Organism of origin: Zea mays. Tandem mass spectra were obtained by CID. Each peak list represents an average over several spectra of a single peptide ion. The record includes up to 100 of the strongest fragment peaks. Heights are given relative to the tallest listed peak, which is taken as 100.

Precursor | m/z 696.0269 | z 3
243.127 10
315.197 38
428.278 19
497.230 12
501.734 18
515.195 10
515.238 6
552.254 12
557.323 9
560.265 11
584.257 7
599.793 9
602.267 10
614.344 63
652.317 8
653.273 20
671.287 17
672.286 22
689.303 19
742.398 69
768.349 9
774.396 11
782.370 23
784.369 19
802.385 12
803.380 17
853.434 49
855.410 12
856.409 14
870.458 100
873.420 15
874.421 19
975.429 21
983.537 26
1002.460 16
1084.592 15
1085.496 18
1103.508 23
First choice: LENSASSLAETIQQGELPAK 99%
Mods: none
Molecular formula: C88H148N24O34
Theoretical neutral mass: 2085.0590 Da
Residues the ladder does not order: L1-E2, N3-A5, P18-K20
Identified fragments: 243.127 -> b_2 | 315.197 -> y_3 | 428.278 -> y_4 | 497.230 -> b_5-H2O | 515.238 -> b_5 | 557.323 -> y_5 | 584.257 -> b_6-H2O | 602.267 -> b_6 | 614.344 -> y_6 | 671.287 -> b_7-H2O | 689.303 -> b_7 | 742.398 -> y_7 | 774.396 -> a_8 | 784.369 -> b_8-H2O | 802.385 -> b_8 | 853.434 -> y_8-NH3 | 855.410 -> b_9-H2O | 870.458 -> y_8 | 873.420 -> b_9 | 983.537 -> y_9 | 1002.460 -> b_10 | 1084.592 -> y_10 | 1085.496 -> b_11-H2O | 1103.508 -> b_11